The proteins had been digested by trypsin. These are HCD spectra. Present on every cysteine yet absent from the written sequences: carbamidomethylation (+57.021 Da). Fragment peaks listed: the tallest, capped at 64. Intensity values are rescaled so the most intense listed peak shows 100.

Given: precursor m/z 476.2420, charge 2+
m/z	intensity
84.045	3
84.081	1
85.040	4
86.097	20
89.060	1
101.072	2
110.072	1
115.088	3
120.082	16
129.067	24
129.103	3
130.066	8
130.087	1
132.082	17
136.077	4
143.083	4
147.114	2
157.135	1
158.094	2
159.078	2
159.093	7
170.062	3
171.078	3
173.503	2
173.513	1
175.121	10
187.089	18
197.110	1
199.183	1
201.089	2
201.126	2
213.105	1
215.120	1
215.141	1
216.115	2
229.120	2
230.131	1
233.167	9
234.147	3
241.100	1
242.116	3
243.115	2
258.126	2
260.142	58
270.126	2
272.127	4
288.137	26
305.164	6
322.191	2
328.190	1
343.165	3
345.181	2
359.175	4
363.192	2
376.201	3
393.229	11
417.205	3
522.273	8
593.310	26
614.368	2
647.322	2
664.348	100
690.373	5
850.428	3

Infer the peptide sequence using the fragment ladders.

The 2+ precursor ion, m/z 476.2420, has neutral mass 950.469 Da.

Take water plus a proton (19.018) as the start and read the y series from the C-terminus:
y1 175.121: +156.103 = R
y2 322.191: +147.070 = F
y3 393.229: +71.038 = A
y4 522.273: +129.044 = E
y5 593.310: +71.037 = A
y6 664.348: +71.038 = A
y7 850.428: +186.080 = W
Beyond the last y ion, up to the whole peptide (MH+): 101.05 = T

Series: b; read from: N-terminus; start: a proton (1.007):
b2 288.137: +287.130 = a gap consistent with M + R, or T + W
b3 359.175: +71.038 = A

TWAAEAFR, calculated mass 950.461 Da, is the peptide that was matched.

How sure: firm
Assignments:
175.121	y1
322.191	y2
393.229	y3
522.273	y4
593.310	y5
664.348	y6
850.428	y7
288.137	b2
359.175	b3
158.094	y1-17
305.164	y2-17
376.201	y3-17
647.322	y6-17
417.205	y7-17^2
270.126	b2-18
260.142	a2
115.088	AA-28 internal
143.083	AA internal
201.089	AE internal
230.131	WA-28 internal
258.126	WA internal
272.127	AAE internal
343.165	AAEA internal
84.045	Imm-E-18
120.082	Imm-F
159.093	Imm-W